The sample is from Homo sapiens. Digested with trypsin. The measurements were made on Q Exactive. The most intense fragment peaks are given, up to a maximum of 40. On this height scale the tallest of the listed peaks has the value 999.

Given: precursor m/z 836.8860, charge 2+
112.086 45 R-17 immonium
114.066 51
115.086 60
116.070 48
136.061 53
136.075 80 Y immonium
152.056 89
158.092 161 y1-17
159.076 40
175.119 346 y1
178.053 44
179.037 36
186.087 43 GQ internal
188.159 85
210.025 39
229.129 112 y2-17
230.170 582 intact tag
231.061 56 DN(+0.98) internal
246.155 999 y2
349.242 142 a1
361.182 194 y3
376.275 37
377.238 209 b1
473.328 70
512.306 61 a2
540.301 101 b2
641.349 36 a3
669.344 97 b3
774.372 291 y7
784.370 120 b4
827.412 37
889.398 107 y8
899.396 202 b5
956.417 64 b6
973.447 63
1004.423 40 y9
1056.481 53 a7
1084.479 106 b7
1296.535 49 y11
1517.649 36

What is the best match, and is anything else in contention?
(+229.16)-FYEDN(+0.98)GQLDDAR (0.99)

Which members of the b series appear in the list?
b1, b2, b3, b4, b5, b6 and b7.

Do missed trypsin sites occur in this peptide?
Count: 0.

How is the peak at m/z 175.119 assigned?
The signal at m/z 175.119 corresponds to y1, namely the last residue (R), charge 1+.

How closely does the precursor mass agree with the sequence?
Theoretical m/z = 836.8862, thus error = -0.3 ppm.